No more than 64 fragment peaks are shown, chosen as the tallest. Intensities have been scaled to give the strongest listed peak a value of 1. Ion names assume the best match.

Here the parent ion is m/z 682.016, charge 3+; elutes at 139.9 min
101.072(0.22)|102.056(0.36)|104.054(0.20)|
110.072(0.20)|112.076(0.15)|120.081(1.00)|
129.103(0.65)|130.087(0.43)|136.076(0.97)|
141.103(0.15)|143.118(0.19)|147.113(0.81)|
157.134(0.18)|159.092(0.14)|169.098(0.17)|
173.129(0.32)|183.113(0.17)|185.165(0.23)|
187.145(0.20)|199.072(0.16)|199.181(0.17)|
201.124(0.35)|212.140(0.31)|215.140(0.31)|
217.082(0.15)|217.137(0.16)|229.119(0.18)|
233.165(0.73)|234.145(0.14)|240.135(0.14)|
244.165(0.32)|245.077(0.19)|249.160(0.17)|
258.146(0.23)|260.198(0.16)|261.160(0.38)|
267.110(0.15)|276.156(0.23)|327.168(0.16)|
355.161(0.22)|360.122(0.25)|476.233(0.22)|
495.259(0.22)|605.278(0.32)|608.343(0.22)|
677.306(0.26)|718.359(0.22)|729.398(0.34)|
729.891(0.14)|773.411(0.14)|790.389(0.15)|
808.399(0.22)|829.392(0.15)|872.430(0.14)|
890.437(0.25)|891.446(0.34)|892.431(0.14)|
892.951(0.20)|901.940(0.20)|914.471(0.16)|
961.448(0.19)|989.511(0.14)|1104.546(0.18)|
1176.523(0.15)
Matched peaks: 147.113 -> y1; 276.156 -> y2; 476.233 -> y4; 605.278 -> y5; 718.359 -> y6; 961.448 -> y8; 1176.523 -> y10; 808.399 -> y14^2; 892.431 -> y16^2; 261.160 -> b2; 129.103 -> y1-H2O; 130.087 -> y1-NH3; 258.146 -> y2-H2O; 829.392 -> y7-NH3; 233.165 -> a2; 327.168 -> int PTQ; 495.259 -> int PAPTQ; 608.343 -> int PAPTQL; 101.072 -> imm(Q); 102.056 -> imm(E); 120.081 -> imm(F)
Leading candidate: FLPAPTQLSQDQLEAEEK
Reliability: very high, 99%
Modifications: none | Formula: C90H142N22O32 | Monoisotopic mass: 2043.0161 Da | Share of listed intensity explained: 43% | Bond coverage: 9 of 17 | Source protein: SNW domain-containing protein 1 (SNW1, Q13573) | Residues: 6-23 | Taxon: Homo sapiens | Precursor neutral mass: 2043.026 Da

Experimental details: Sample source (organism): Homo sapiens. Note that fragmentation was by HCD.